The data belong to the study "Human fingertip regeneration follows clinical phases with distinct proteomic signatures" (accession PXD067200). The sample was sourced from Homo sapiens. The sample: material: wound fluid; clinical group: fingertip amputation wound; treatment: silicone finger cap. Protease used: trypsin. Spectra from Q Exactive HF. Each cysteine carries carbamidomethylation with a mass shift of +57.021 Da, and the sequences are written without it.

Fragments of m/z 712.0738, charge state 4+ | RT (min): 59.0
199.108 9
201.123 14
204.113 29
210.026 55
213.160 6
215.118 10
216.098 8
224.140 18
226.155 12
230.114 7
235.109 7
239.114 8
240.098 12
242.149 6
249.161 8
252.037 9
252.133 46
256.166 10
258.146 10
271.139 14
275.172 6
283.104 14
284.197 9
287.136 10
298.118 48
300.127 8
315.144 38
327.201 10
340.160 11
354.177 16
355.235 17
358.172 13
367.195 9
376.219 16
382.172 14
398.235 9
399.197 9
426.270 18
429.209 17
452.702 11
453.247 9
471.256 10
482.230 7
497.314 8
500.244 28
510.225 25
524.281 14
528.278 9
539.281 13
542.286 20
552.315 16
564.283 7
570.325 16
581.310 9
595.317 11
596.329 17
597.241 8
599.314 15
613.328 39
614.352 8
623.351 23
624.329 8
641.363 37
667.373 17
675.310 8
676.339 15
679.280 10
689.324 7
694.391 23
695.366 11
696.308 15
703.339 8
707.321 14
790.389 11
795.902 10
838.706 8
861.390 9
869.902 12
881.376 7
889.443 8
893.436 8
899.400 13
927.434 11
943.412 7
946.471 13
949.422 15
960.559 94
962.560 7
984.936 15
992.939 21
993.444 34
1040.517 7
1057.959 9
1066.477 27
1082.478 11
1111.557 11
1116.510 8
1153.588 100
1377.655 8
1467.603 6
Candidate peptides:
  WQQGNVFSCS(fo)VM(ox)HEALHNHYTQK | 0.80
  WQQGNVFS(fo)CSVM(ox)HEALHNHYTQK | 0.10
The fragments leave the site open.
Precursor neutral mass: 2844.266 Da
Identified fragments, taking the likeliest candidate: 258.146 [y2-NH3], 275.172 [y2], 298.118 [b2-NH3], 315.144 [b2], 376.219 [y3], 539.281 [y4], 597.241 [b5-NH3], 676.339 [y5], 689.324 [y11 2+], 696.308 [b6-NH3], 790.389 [y6], 861.390 [y14-NH3 2+], 869.902 [y14 2+], 927.434 [y7], 984.936 [y16-NH3 2+], 993.444 [y16 2+], 1040.517 [y8], 1057.959 [y17-H2O 2+], 1111.557 [y9], 1116.510 [y18 2+], 1377.655 [y11]